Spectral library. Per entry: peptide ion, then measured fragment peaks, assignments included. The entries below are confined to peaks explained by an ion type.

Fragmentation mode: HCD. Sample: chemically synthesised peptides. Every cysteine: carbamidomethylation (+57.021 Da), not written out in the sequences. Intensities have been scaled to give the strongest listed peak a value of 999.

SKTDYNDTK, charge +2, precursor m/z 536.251
129.1024, 621 = y1-H2O
130.0859, 25 = y1-NH3
147.1131, 91 = y1
198.1239, 92 = b2-H2O
216.1342, 441 = b2
230.1507, 30 = y2-H2O
248.1606, 300 = y2
289.1340, 25 = b5-H2O^2
317.1784, 58 = b3
432.2108, 48 = b4
477.2319, 51 = y4
484.2210, 24 = y8-NH3^2
492.7353, 97 = y8^2
527.2460, 639 = parent-H2O^2
640.2946, 135 = y5
755.3199, 175 = y6
806.3297, 31 = b7-H2O
824.3437, 222 = b7
838.3544, 117 = y7-H2O
856.3674, 999 = y7
907.3803, 29 = b8-H2O
Match probability: 99%

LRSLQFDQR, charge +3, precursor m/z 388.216
101.0710, 161 = imm Q
112.0862, 51 = imm R-NH3
120.0808, 863 = imm F
158.0910, 97 = y1-NH3
175.1189, 456 = y1
253.1651, 242 = b2-NH3
270.1933, 203 = b2
286.1497, 189 = y2-NH3
303.1772, 999 = y2
329.2289, 263 = a3
338.1648, 48 = y5-H2O^2
340.2000, 60 = b3-NH3
357.2243, 420 = b3
401.1786, 86 = y3-NH3
418.2021, 532 = y3
442.3132, 337 = a4
470.3074, 557 = b4
485.2817, 64 = internal RSLQ
516.7607, 59 = y8-NH3^2
565.2712, 604 = y4
570.3699, 137 = a5
598.3658, 307 = b5
676.3022, 311 = y5-NH3
Match probability: 99%

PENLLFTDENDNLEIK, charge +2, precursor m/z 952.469
129.1015, 125 = y1-H2O
147.1129, 169 = y1
199.1072, 192 = a2
200.1386, 92 = internal NL-CO
227.1029, 390 = b2
228.1334, 90 = internal NL
260.1960, 128 = y2
341.1453, 999 = b3
357.1753, 93 = internal ENL
371.2253, 110 = y3-H2O
389.2376, 115 = y3
426.2345, 475 = a4
437.2017, 120 = b4-NH3
454.2299, 710 = b4
539.3193, 345 = a5
550.2859, 149 = b5-NH3
567.3154, 211 = b5
616.3639, 192 = y5
686.3874, 92 = a6
714.3733, 104 = b6
731.3881, 82 = y6
845.4329, 116 = y7
943.4644, 129 = parent-H2O^2
974.4822, 144 = y8
1089.5049, 209 = y9
1173.5330, 80 = b10
1190.5513, 596 = y10
1337.6232, 794 = y11
1450.7031, 425 = y12
Match probability: 99%

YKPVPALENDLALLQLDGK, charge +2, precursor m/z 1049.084
129.1024, 510 = y1-H2O
136.0752, 81 = imm Y
141.1020, 64 = internal PA-CO
169.0968, 103 = internal PA
169.1331, 236 = internal PV-CO
197.1288, 239 = internal PV
204.1340, 180 = y2
242.1488, 63 = internal LQ
282.1804, 56 = internal PAL
292.1649, 194 = b2
319.1617, 168 = y3
325.2242, 149 = internal KPV
365.2198, 59 = internal PVPA
372.1927, 71 = b3-NH3
411.2238, 112 = internal PALE
432.2458, 142 = y4
471.2615, 244 = b4-NH3
488.2842, 70 = b4
542.2943, 64 = y5-H2O
543.2709, 80 = y5-NH3
560.3015, 167 = y5
640.2959, 126 = internal PALEND
656.3518, 84 = b12^2
673.3928, 201 = y6
786.4741, 162 = y7
796.4345, 63 = y15-H2O^2
805.4435, 999 = y15^2
857.5128, 225 = y8
903.5048, 119 = y17^2
967.5431, 98 = y18^2
970.5918, 125 = y9
1085.6189, 86 = y10
1199.6542, 130 = y11
1311.6741, 78 = b12
1328.7072, 157 = y12
1406.7518, 77 = b13-H2O
1424.7468, 66 = y13-NH3
1441.7944, 76 = y13
1512.8253, 72 = y14
1609.8806, 769 = y15
1805.9991, 127 = y17
Match probability: 99%

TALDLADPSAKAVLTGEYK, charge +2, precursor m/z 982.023
129.1018, 119 = y1-H2O
136.0750, 79 = imm Y
145.0972, 165 = a2
147.1122, 120 = y1
173.0922, 475 = b2
185.1276, 56 = internal AL
201.1220, 64 = internal LD-CO
215.1383, 55 = internal LT
229.1185, 150 = internal LD
286.1755, 124 = b3
300.1555, 216 = internal ALD
310.1766, 362 = y2
383.1923, 219 = b4-H2O
384.2215, 98 = internal PSAK
401.2018, 714 = b4
415.1832, 69 = internal DLAD
421.2096, 58 = y3-H2O
455.2611, 79 = internal PSAKA
486.2934, 98 = a5
496.2439, 108 = y4
514.2878, 185 = b5
554.3273, 84 = internal PSAKAV
567.3153, 71 = b6-H2O
597.2857, 197 = y5
632.3503, 350 = y12^2
700.3521, 158 = b7
710.3711, 242 = y6
725.3903, 56 = y14^2
725.8809, 58 = b15-NH3^2
781.9177, 125 = y15^2
782.4253, 146 = y15^2 M+1
809.4365, 160 = y7
839.4410, 102 = y16^2
880.4741, 176 = y8
895.9834, 116 = y17^2
896.4809, 185 = y17^2 M+1
973.5032, 108 = parent-NH3^2
1008.5609, 74 = y9
1079.6149, 72 = y10
1166.6321, 65 = y11
1246.6692, 64 = y12-NH3
1253.6676, 80 = b13
1263.6943, 999 = y12
1378.7268, 240 = y13
1449.7694, 228 = y14
1450.7548, 262 = b15-NH3
1677.8612, 60 = y16
Match probability: 99%